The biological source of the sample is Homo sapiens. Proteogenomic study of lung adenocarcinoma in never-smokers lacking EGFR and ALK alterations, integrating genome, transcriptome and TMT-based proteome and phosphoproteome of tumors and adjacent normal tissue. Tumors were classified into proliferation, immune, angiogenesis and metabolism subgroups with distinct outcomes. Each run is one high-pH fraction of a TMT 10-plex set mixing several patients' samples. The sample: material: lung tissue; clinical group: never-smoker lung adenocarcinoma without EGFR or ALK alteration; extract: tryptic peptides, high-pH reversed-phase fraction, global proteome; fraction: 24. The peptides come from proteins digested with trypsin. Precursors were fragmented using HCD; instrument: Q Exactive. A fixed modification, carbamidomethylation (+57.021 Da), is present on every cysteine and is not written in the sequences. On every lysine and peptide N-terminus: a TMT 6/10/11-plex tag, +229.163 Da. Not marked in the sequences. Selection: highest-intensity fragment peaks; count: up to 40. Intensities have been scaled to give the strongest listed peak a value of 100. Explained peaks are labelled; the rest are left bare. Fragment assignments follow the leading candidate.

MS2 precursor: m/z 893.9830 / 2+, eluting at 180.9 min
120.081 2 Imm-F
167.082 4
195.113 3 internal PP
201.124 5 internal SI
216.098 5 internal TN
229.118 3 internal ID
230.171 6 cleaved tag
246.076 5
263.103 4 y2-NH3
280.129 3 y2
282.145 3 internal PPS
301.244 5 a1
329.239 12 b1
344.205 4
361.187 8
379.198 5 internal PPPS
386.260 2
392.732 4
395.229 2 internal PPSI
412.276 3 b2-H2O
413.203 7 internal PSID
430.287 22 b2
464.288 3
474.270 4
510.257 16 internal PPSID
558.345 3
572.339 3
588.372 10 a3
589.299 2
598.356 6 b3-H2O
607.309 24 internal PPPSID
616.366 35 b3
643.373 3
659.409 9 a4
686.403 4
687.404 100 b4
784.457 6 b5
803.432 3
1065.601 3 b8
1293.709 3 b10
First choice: VTWAPPPSIDLTNF
Reliability: high, 99%
Modifications: only the fixed ones
Calculated mass: 1785.9504 Da
Precursor mass error: +0.6 ppm
Bond coverage: 8 of 13
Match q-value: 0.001
Protein match: Fibronectin (FN1, P02751)
Position in protein: 1376-1389
Observed mass: 1785.951 Da